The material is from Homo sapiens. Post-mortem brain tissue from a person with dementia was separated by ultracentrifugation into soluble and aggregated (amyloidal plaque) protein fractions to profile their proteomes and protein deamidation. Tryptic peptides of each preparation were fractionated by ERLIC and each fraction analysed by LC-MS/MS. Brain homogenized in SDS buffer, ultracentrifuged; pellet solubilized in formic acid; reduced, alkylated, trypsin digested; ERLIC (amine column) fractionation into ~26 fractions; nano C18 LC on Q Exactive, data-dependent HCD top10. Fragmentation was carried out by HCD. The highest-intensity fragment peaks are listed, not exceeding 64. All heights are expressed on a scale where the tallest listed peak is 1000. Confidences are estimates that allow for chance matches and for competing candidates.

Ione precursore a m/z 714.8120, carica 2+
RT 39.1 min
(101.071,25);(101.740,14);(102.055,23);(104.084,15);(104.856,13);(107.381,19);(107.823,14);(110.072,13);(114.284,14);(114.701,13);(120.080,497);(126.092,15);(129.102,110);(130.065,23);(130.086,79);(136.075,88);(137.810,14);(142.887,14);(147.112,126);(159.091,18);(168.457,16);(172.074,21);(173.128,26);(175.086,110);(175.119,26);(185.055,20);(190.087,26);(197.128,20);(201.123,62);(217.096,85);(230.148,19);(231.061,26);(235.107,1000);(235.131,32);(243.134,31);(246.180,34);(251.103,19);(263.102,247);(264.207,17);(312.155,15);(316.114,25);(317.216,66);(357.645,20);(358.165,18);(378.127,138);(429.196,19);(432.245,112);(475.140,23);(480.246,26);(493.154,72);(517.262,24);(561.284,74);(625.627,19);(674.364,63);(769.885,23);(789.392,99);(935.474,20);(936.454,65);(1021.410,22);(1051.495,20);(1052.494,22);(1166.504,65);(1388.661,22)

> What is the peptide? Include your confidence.
1. DFDDFN(+0.98)LEDAVK (secure, 99%)

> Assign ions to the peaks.
235.107 [a2] | 120.080 [imm. F] | 263.102 [b2] | 378.127 [b3] | 147.112 [y1] | 432.245 [y4] | 129.102 [y1-H2O] | 789.392 [y7] | 130.086 [y1-NH3] | 561.284 [y5] | 493.154 [b4] | 317.216 [y3] | 936.454 [y8] | 1166.504 [y10] | 674.364 [y6] | 246.180 [y2] | 243.134 [int LE] | 231.061 [int DD] | 316.114 [int EDA] | 475.140 [b4-H2O] | 102.055 [imm. E] | 1052.494 [y9+i] | 1051.495 [y9] | 429.196 [int LEDA]